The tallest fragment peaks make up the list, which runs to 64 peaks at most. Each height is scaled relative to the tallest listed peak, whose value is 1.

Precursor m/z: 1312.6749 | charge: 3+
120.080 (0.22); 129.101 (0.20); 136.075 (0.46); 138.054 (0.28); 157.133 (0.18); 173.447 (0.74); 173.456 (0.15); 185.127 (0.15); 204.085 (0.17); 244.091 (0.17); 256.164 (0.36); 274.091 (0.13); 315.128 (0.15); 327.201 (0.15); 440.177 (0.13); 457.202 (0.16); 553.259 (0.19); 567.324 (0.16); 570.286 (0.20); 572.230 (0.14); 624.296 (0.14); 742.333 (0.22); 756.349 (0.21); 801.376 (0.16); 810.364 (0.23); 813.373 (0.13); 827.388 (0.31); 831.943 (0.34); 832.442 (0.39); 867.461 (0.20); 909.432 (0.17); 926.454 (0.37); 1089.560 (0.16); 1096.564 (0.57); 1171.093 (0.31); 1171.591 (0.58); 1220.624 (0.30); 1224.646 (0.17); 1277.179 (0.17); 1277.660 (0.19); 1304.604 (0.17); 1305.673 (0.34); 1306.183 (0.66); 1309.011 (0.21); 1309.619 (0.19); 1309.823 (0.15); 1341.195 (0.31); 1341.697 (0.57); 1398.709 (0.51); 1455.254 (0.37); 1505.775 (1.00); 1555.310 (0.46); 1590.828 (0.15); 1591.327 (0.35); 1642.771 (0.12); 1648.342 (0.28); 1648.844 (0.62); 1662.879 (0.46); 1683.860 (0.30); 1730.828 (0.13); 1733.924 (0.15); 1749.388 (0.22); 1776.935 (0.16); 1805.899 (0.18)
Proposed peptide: AIAANEADAVTLDAGLVYD[Dehydrated]AYLAPNNLKPVVAEFYGSK
Conf.: very likely
Next best: -
Precursor error: +0.9 ppm; Intensity explained: 80%; From protein: Serotransferrin (TF, P02787); Organism: Homo sapiens; Neutral mass: 3935.003 Da
Peak identities:
m/z 120.080: imm. F
m/z 129.101: y1-H2O
m/z 136.075: imm. Y
m/z 157.133: a2
m/z 185.127: b2
m/z 244.091: NE internal
m/z 256.164: b3
m/z 315.128: ANE internal
m/z 327.201: b4
m/z 440.177: EFY internal
m/z 553.259: b6-NH3
m/z 567.324: PNNLK internal
m/z 570.286: b6
m/z 624.296: b7-NH3
m/z 756.349: b8
m/z 801.376: y7
m/z 810.364: b9-NH3
m/z 827.388: b9
m/z 831.943: y15++
m/z 832.442: y15++ 13C
m/z 867.461: y16++
m/z 909.432: b10-NH3
m/z 926.454: b10
m/z 1089.560: y20++
m/z 1096.564: y10
m/z 1171.093: y21++
m/z 1171.591: y21++ 13C
m/z 1220.624: y22++
m/z 1224.646: y11
m/z 1277.179: y23++
m/z 1305.673: y24++
m/z 1306.183: y24++ 13C
m/z 1309.619: b14-NH3
m/z 1341.195: y25++
m/z 1341.697: y25++ 13C
m/z 1398.709: y26++
m/z 1455.254: y27++
m/z 1505.775: y28++
m/z 1555.310: y29++
m/z 1590.828: y30++
m/z 1591.327: y30++ 13C
m/z 1648.342: y31++
m/z 1648.844: y31++ 13C
m/z 1662.879: y15
m/z 1683.860: y32++
m/z 1733.924: y16

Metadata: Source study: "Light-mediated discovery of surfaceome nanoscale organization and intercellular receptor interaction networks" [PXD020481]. The sample: organism: Homo sapiens; material: purified holo-transferrin coupled to thiorhodamine singlet oxygen generator; biocytin-hydrazide: none; method: nanoLC reversed phase C18, Orbitrap Fusion Lumos, data-dependent acquisition. Digest: trypsin. Precursors were fragmented using HCD.